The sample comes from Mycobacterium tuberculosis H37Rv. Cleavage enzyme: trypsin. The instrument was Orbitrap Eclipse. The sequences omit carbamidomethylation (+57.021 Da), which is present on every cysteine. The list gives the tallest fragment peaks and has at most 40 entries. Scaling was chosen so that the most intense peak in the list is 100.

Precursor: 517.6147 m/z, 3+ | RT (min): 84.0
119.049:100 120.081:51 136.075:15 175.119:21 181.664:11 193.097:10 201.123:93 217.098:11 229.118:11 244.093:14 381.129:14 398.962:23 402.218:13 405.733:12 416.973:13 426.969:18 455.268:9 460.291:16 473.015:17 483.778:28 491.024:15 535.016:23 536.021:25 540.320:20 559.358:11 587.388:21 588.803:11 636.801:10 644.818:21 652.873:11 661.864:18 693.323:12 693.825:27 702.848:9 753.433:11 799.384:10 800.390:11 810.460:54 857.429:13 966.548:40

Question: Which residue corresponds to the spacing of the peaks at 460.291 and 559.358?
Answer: The observed gap, 99.067, agrees with the residue mass of valine (V), 99.068.

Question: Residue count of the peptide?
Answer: 16 residues.

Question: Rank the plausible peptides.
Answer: DLGDALGVGGHVTALR
P(correct): 99%
Runners-up: none

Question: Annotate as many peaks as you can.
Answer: 201.123 is a2, 810.460 is y8, 966.548 is y10, 483.778 is y10 2+, 175.119 is y1, 540.320 is y11 2+, 661.864 is y14 2+, 460.291 is y4, 244.093 is internal GDA, 405.733 is y8 2+, 753.433 is y7, 229.118 is b2, 559.358 is y5, 455.268 is y9 2+

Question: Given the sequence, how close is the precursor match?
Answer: The m/z should be 517.6144 in theory, so the error is +0.7 ppm.